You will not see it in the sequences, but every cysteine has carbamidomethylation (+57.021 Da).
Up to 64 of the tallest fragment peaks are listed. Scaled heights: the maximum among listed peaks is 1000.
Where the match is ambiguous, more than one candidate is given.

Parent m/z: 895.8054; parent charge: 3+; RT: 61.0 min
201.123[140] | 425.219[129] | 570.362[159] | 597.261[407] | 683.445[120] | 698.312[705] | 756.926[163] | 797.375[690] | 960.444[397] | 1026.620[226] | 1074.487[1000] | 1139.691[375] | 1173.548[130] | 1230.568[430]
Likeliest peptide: KLGTGLLLTELMGQGVNYVTGDYSR
How sure: confident, 99%
Elemental formula: C118H193N31O38S
Calculated monoisotopic mass: 2684.3844 Da
Precursor error: +3.7 ppm
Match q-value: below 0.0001
Observed mass: 2684.394 Da
Stretches of unproven order: K1-L6, L8-E10, M12-Q14, G21-D22, Y23-R25
Fragment annotation: 1074.487 y9, 698.312 y6, 797.375 y7, 1230.568 y11, 597.261 y5, 960.444 y8, 1139.691 b11, 1026.620 b10, 756.926 b15^2, 570.362 b6, 201.123 int(VT), 1173.548 y10, 425.219 y3, 683.445 b7

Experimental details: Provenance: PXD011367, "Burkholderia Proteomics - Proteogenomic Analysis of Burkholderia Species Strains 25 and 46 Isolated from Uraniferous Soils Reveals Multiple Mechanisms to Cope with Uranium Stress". The sample under study is from Burkholderia sp. H5.7(2011). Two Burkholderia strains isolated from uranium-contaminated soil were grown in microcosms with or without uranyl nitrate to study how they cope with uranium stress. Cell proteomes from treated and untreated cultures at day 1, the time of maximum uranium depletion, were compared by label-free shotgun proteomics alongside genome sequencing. The digest was prepared with trypsin. For these measurements the instrument was Q Exactive.